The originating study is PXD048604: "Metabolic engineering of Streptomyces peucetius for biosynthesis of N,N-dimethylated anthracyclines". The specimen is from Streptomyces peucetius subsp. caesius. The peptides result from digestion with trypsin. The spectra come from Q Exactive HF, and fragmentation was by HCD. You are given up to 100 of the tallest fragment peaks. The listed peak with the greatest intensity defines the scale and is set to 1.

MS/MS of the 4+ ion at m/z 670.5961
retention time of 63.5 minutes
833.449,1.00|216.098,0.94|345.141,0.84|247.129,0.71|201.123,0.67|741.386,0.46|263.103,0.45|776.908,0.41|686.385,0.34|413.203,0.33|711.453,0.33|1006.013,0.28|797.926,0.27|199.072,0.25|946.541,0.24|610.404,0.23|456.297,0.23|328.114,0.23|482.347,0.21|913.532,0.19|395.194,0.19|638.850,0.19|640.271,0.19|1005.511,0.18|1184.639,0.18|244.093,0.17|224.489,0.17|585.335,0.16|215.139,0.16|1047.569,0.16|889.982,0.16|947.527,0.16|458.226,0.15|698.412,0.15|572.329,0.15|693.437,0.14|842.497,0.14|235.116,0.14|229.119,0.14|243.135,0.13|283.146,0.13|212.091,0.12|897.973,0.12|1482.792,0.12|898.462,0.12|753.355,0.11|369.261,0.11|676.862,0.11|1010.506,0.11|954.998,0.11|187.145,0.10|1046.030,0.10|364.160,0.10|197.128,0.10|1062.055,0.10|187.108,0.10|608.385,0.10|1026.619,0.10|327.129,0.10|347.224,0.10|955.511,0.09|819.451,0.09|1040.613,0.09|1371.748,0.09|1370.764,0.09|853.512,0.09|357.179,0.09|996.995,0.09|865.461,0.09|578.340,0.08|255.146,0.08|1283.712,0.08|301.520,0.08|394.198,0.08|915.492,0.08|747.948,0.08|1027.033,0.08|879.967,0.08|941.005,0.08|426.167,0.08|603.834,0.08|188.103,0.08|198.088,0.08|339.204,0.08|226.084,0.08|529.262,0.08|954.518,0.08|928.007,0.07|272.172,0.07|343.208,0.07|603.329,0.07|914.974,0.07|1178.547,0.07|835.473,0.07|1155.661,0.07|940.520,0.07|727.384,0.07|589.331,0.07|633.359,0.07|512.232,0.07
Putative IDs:
1. TNEIAPIQLRPHPHEFELYFDI - 0.90
Mods: none
Molecular formula: C125H183N31O35
Precursor error: +2.2 ppm
Backbone bonds with an ion: 9 of 21
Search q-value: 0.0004
Source protein: Glutamine synthetase (glnA, A0ABY6I4A8)
Residues: 448-469
Order not shown by the fragments: T1-N2, P6-H12, P13-E17, D21-I22
Explained peaks: {"a2": 188.10, "b2-H2O": 198.09, "b2-NH3": 199.07, "b2": 216.10, "y2-H2O": 229.12, "y2": 247.13, "b3-H2O": 327.13, "b3-NH3": 328.11, "internal PIQ": 339.20, "b3": 345.14, "internal NEI": 357.18, "internal PHE": 364.16, "y3": 394.20, "internal YFD": 426.17, "b4": 458.23, "b5-NH3": 512.23, "b5": 529.26, "internal PIQLR": 608.39, "internal PHEFE": 640.27, "y18 3+": 741.39, "internal PHEFEL": 753.36, "b17-NH3 2+": 997.00, "b17 2+": 1005.51, "b17 2+ 13C": 1006.01, "b18 2+": 1062.06, "b12": 1370.76}